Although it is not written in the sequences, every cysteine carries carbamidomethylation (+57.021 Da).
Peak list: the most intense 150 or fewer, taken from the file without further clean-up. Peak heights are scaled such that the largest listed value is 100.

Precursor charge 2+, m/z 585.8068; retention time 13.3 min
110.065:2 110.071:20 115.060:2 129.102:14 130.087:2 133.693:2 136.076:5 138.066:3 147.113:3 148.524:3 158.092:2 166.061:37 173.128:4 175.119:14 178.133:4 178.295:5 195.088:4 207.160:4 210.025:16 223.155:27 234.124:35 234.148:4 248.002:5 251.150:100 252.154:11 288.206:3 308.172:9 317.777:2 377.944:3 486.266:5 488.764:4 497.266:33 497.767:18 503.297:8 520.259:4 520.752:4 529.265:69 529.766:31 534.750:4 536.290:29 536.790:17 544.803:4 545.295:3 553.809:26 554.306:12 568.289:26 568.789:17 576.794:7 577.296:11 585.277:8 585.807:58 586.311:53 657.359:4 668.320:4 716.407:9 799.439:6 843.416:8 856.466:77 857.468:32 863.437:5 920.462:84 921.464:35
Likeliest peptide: LHGM(ox)NVNTIR (secure, 99%)
Chemical formula: C48H83N17O15S
Theoretical neutral mass: 1169.5975 Da
Precursor mass error: +1.3 ppm
Bond coverage: 7 of 9
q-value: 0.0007
Protein's organism: Xenopus laevis
Neutral mass: 1169.599 Da
Marked peaks:
| m/z | ion |
|---|---|
| 175.119 | y1 |
| 288.206 | y2 |
| 503.297 | y4 |
| 716.407 | y6 |
| 863.437 | y7 |
| 920.462 | y8 |
| 529.265 | y9^2 |
| 251.150 | b2 |
| 308.172 | b3 |
| 668.320 | b6 |
| 158.092 | y1-NH3 |
| 486.266 | y4-NH3 |
| 799.439 | y7-CH4SO |
| 856.466 | y8-CH4SO |
| 497.266 | y9-CH4SO^2 |
| 520.259 | y9-H2O^2 |
| 520.752 | y9-NH3^2 |
| 223.155 | a2 |
| 553.809 | p-CH4SO^2 |
| 577.296 | p-NH3^2 |
| 585.807 | p^2 |
| 195.088 | HG internal |
| 110.071 | Imm-H |
| 252.154 | b2+i |
| 497.767 | y9-CH4SO^2+i |
| 529.766 | y9^2+i |
| 554.306 | p-CH4SO^2+i |
| 586.311 | p^2+i |
| 857.468 | y8-CH4SO+i |
| 921.464 | y8+i |

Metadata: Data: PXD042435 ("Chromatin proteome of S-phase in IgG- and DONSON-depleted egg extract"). Organism: Xenopus laevis. Experimental condition: material: egg extract replicating chromatin; fraction: band 09. The proteins were cleaved with trypsin. Instrument used: Orbitrap Fusion Lumos.